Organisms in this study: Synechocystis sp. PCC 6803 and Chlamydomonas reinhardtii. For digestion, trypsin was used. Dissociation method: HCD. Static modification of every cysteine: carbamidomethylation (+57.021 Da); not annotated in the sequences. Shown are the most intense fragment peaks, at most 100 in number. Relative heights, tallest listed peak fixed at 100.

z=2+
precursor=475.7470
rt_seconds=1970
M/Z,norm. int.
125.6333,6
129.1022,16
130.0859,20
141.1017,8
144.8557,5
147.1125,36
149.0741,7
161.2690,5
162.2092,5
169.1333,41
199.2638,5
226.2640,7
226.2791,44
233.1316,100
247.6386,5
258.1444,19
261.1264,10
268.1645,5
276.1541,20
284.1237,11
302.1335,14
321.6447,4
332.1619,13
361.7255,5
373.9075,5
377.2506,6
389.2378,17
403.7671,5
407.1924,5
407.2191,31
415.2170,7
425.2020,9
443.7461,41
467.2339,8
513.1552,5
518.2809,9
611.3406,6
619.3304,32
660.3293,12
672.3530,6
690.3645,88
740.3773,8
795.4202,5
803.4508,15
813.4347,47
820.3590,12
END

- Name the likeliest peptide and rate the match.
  {"M[+15.9949]IATEIEK": "confident, 99%"}

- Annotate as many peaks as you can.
  233.1316 -> a2; 690.3645 -> y6; 443.7461 -> parent-CH4SO(2+); 147.1125 -> y1; 619.3304 -> y5; 276.1541 -> y2; 130.0859 -> y1-NH3; 258.1444 -> y2-H2O; 389.2378 -> y3; 129.1022 -> y1-H2O; 803.4508 -> y7; 302.1335 -> int ATE; 332.1619 -> b3; 284.1237 -> int ATE-H2O; 261.1264 -> b2; 518.2809 -> y4; 467.2339 -> parent-NH3(2+); 740.3773 -> b7-CH4SO; 415.2170 -> int IATE; 672.3530 -> y6-H2O; 611.3406 -> b6-CH4SO; 268.1645 -> b3-CH4SO

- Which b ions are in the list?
  b2 and b3.